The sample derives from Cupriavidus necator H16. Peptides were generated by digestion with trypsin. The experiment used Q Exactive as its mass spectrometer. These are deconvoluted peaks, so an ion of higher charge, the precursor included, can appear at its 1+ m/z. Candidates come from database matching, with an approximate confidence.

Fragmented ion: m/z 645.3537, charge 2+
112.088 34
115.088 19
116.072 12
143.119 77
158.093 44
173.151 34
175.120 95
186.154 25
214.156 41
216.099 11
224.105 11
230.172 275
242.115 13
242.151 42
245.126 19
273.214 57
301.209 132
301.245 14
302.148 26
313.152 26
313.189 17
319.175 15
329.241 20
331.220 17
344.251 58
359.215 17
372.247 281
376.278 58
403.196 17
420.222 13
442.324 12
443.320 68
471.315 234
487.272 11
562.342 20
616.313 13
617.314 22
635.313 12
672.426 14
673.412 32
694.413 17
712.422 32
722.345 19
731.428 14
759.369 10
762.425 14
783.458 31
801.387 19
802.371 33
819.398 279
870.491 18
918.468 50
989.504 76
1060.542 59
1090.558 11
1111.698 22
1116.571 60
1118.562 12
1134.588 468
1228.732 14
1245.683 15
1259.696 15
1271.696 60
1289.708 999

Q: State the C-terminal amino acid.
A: It is arginine (R).

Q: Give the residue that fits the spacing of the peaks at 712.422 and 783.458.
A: A residue mass of 71.037, that of alanine (A), matches the observed gap of 71.036.

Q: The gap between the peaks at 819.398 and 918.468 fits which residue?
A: The residue mass of valine (V) is 99.068, which matches the gap of 99.070.

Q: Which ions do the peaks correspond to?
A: 175.120 [y1], 319.175 [y3], 420.222 [y4], 635.313 [y7], 722.345 [y8], 819.398 [y9], 918.468 [y10], 989.504 [y11], 301.209 [b1], 372.247 [b2], 471.315 [b3], 712.422 [b6], 783.458 [b7], 870.491 [b8], 158.093 [y1-17], 245.126 [y2-17], 302.148 [y3-17], 403.196 [y4-17], 801.387 [y9-18], 802.371 [y9-17], 694.413 [b6-18], 273.214 [a1], 344.251 [a2], 443.320 [a3], 1289.708 [p], 216.099 [SGA internal], 224.105 [PSG-18 internal], 242.115 [PSG internal], 313.152 [PSGA internal], 112.088 [imm R-17], 230.172 [intact tag]

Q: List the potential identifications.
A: [+229.1629]-AAVPSGASTGSR
Confidence: 99%

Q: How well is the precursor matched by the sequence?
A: Compared with the calculated m/z (645.3542), the error amounts to -0.8 ppm.

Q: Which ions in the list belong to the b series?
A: b1, b2, b3, b6, b7 and b8.

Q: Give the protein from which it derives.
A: Enolase (eno, Q0KCE2), residues 35 to 46.